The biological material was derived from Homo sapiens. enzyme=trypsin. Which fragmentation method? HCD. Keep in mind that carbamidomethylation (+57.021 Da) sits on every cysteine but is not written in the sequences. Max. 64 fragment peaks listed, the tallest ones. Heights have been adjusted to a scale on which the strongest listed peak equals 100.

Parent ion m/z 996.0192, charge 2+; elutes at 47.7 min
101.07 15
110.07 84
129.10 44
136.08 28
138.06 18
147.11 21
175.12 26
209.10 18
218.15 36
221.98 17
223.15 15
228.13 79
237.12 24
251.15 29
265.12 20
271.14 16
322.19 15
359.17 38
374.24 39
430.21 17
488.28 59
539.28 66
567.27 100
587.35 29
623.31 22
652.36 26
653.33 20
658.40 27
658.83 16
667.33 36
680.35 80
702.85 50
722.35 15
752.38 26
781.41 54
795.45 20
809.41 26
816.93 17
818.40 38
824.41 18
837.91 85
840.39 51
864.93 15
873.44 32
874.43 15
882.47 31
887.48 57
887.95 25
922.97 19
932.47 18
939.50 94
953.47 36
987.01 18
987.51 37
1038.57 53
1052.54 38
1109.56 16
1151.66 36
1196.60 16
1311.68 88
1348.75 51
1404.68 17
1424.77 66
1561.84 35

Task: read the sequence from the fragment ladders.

Since the precursor at m/z 996.0192 has charge 2+, its neutral mass is 1990.024 Da.

y ladder as read from the C-terminus, with water plus a proton (19.018) as the base:
y1 147.11: +128.09 = K
y2 218.15: +71.04 = A
y(n) 374.24: +156.09 = perhaps R, or G + V (order unknown)
y(n) 488.28: +114.04 = N
y(n) 587.35: +99.07 = V
y(n) 795.45: +208.10 = perhaps A + H (order unknown)
y(n) 939.50: +144.05 = perhaps G + S (order unknown)
y(n) 1038.57: +99.07 = V
y(n) 1151.66: +113.09 = L/I
y(n) 1311.68: +160.02 = C(+57.02)
y(n) 1424.77: +113.09 = L/I
y(n) 1561.84: +137.07 = H
MH+ minus the last y ion: 429.19 = an unassigned stretch

b series, N-terminal end first, starting from the mass of a proton (1.007):
b2 228.13: +227.12 = perhaps A + R, or L/I + N, or Q + V (order unknown)
b3 359.17: +131.04 = M
b4 430.21: +71.04 = A
b5 567.27: +137.06 = H
b6 680.35: +113.08 = L/I
b7 840.39: +160.04 = C(+57.02)
b8 953.47: +113.08 = L/I
b9 1052.54: +99.07 = V
b10 1109.56: +57.02 = G
b11 1196.60: +87.04 = S
b13 1404.68: +208.08 = perhaps A + H (order unknown)

The steps fix [227.12 Da]MAHLCLVGS[208.08 Da]VN[156.09 Da]AK, where a mass stands for residues that they leave open. Read L as L or I.

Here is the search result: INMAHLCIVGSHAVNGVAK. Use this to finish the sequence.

IN weighs 227.127, for the gap of 227.12.
HA weighs 208.096, for the gap of 208.08.
GV weighs 156.090, for the gap of 156.09.
Whole peptide: calculated 1990.024 Da, measured 1990.024.

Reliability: confident, 99%
Peak annotations: {"b(5)": 567.27, "y(10)": 939.50, "y(13)": 1311.68, "b(16) 2+": 837.91, "Imm-H": 110.07, "b(6)": 680.35, "b(2)": 228.13, "a(5)": 539.28, "y(14)": 1424.77, "y(5)": 488.28, "y(15) 2+": 781.41, "y(11)": 1038.57, "b(7)": 840.39, "b(13) 2+": 702.85, "y(1)-H2O": 129.10, "y(4)": 374.24, "b(9)": 1052.54, "b(3)": 359.17, "prec-NH3 2+": 987.51, "y(12)": 1151.66, "b(12) 2+": 667.33, "y(2)": 218.15, "b(8)": 953.47, "y(15)": 1561.84, "y(17)-H2O 2+": 873.44, "internal HL": 251.15, "y(6)": 587.35, "b(14) 2+": 752.38, "a(6)": 652.36, "b(15) 2+": 809.41, "y(1)": 147.11, "y(8)": 795.45, "b(18) 2+": 922.97, "prec-H2O 2+": 987.01, "internal AH": 209.10, "b(4)": 430.21, "y(16) 2+": 816.93, "b(13)": 1404.68, "b(11)": 1196.60, "internal VNG": 271.14, "b(10)": 1109.56, "internal AHL": 322.19, "internal HL-CO": 223.15}